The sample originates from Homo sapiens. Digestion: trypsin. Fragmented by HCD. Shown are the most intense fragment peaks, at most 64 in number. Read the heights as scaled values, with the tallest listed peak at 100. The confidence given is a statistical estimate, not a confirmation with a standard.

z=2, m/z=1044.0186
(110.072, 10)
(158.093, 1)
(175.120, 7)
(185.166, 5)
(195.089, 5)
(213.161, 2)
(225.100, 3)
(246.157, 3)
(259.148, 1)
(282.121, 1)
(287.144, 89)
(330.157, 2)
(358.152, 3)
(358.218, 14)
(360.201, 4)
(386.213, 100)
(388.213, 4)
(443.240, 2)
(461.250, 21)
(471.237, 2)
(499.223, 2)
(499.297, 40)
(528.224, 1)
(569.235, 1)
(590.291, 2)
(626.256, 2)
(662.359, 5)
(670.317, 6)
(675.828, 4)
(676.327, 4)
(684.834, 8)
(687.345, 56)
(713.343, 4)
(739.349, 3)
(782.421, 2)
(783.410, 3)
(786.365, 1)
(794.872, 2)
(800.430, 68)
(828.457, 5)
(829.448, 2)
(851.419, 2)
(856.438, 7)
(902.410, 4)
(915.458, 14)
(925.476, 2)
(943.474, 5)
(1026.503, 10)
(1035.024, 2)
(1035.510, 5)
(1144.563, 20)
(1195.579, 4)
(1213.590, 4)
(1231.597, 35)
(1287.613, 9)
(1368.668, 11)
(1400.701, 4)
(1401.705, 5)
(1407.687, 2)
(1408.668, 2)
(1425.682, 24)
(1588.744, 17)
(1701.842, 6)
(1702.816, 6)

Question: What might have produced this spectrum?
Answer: (+42.01)-MLVLYGHSTQDLPETNAR (99%)

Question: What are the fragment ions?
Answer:
110.072,immonium H
158.093,y1-NH3
175.120,y1
185.166,internal LV-CO
195.089,internal GH
213.161,internal LV
225.100,internal HS
246.157,y2
259.148,a2
282.121,internal GHS
287.144,b2
358.152,internal YGH
358.218,a3
360.201,y3
386.213,b3
443.240,y4-H2O
461.250,y4
471.237,internal LYGH
499.297,b4
590.291,y5
662.359,b5
670.317,y6-NH3
675.828,y12-H2O²⁺
676.327,y12-H2O²⁺ iso1
684.834,y12²⁺
687.345,y6
713.343,y13²⁺
782.421,y7-H2O
783.410,y7-NH3
786.365,y14-NH3²⁺
794.872,y14²⁺
800.430,y7
851.419,y15²⁺
856.438,b7
915.458,y8
943.474,b8
1026.503,b9-H2O
1035.024,precursor-H2O²⁺
1035.510,precursor-NH3²⁺
1144.563,y10
1213.590,y11-H2O
1231.597,y11
1287.613,b11
1368.668,y12
1400.701,b12
1401.705,b12 iso1
1425.682,y13
1588.744,y14
1701.842,y15

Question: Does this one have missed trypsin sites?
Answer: None present.

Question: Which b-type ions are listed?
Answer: b2, b3, b4, b5, b7, b8, b11 and b12.

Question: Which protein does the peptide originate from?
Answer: Chymotrypsin-like elastase family member 1 (CELA1, Q9UNI1), residues 1 to 18.